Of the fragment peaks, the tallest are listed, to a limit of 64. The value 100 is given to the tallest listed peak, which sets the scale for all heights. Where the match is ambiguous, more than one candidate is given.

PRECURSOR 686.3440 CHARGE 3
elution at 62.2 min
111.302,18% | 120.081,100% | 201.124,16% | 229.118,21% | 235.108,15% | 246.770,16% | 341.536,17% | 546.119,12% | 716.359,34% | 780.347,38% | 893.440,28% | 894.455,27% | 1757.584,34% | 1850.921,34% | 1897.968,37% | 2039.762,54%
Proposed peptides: {"LDFSSETGTLLITQEQM[Oxidation]K": "tentative"}
Precursor neutral mass: 2056.010 Da
Fragment ions:
- immonium F, 120.08
- a2, 201.12
- b2, 229.12
- int FS, 235.11
- y6-CH4SO, 716.36
- b7, 780.35
- y7, 893.44

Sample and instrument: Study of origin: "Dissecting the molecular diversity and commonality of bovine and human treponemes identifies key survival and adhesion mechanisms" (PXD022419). Sample details: material: cell pellet. Enzyme: trypsin. MS used: Q Exactive.